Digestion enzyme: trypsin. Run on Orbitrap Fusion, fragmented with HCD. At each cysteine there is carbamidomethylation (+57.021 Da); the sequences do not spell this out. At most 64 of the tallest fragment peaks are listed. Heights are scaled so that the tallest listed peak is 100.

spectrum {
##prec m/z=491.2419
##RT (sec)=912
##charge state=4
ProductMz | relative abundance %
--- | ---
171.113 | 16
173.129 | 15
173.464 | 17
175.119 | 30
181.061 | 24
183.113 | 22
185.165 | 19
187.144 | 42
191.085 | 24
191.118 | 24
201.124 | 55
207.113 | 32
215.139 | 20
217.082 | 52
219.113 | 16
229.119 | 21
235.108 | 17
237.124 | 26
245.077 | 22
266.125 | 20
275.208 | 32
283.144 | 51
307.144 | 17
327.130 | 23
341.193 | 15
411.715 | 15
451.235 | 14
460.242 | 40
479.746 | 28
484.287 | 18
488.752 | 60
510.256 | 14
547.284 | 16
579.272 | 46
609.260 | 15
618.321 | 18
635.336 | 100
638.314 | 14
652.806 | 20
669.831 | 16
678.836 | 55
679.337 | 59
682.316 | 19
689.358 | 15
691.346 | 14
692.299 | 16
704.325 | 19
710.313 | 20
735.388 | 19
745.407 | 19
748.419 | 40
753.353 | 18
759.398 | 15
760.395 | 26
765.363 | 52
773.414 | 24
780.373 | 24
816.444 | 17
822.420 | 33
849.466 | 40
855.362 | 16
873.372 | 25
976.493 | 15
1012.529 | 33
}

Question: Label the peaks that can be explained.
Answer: 341.193 is y3+, 735.388 is y7+, 822.420 is y8+, 411.715 is y8++, 460.242 is y9++, 976.493 is y10+, 488.752 is y10++, 245.077 is b2+, 609.260 is b6+, 710.313 is b7+, 873.372 is b8+, 451.235 is y9-H2O++, 479.746 is y10-H2O++, 692.299 is b7-H2O+, 855.362 is b8-H2O+, 217.082 is a2+, 682.316 is a7+, 266.125 is int GAH

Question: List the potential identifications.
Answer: {"DEGAHVTYLGPSGSHIGHK": "secure, 99%"}

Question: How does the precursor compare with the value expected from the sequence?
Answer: A theoretical m/z of 491.2421 puts the error at -0.3 ppm.

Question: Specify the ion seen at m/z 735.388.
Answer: mz=735.388; ion=y7+; description=the last 7 residues (GSHIGHK), charge 1+

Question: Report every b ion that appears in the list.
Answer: b2, b6, b7 and b8.